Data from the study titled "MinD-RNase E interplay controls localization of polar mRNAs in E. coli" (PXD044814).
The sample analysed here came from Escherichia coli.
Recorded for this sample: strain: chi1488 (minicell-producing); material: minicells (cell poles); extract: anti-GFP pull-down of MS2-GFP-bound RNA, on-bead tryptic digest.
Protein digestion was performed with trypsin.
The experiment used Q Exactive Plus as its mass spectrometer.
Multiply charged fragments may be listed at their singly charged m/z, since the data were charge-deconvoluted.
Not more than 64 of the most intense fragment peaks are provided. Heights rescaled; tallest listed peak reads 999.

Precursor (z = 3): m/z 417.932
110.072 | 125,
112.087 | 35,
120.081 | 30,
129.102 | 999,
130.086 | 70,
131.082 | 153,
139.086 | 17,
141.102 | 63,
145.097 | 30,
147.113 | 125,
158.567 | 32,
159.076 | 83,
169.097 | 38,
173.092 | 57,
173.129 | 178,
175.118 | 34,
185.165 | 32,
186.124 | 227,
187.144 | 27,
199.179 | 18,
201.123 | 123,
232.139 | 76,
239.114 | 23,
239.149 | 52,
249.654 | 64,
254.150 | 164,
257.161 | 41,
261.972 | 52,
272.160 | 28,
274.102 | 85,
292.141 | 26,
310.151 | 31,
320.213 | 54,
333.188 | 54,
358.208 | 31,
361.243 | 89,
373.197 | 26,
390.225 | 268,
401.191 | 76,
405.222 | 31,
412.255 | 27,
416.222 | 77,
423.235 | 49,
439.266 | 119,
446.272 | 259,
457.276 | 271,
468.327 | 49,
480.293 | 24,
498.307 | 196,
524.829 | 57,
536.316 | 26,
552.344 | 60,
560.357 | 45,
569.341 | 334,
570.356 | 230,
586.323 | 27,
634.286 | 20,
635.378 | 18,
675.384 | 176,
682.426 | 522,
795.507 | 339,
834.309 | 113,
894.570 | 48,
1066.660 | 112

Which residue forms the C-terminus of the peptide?
Lysine (K)

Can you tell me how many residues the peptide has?
The peptide has 12 residues.

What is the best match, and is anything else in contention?
1. GKATVILAHTIK (prob. 99%)

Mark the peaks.
110.072 immonium H
120.081 b(3)-H2O 2+
129.102 y(1)-H2O
130.086 y(1)-NH3
145.097 int AT-CO
147.113 y(1)
169.097 b(2)-NH3
173.092 int AT
173.129 int TV-CO
186.124 b(2)
201.123 int TV
239.114 int HT
239.149 b(3)-H2O
249.654 y(4) 2+
254.150 int ATV-H2O
257.161 b(3)
272.160 int ATV
292.141 int AHT-H2O
310.151 int AHT
358.208 b(4)
361.243 y(3)
412.255 precursor-NH3 3+
423.235 int LAHT
439.266 b(5)-H2O
446.272 b(9) 2+
457.276 b(5)
480.293 y(4)-H2O
498.307 y(4)
524.829 y(10)-H2O 2+
552.344 b(6)-H2O
569.341 y(5)
570.356 b(6)
682.426 y(6)
795.507 y(7)
894.570 y(8)
1066.660 y(10)

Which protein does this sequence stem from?
Pyruvate dehydrogenase E1 component (aceE, P0AFG9), residues 382 to 393.

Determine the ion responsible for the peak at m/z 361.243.
Assignment for m/z 361.243: y(3), i.e. the last 3 residues (TIK), charge 1+.

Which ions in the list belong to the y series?
y1, y3, y4, y5, y6, y7, y8 and y10.

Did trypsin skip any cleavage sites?
After K2; 1 in total.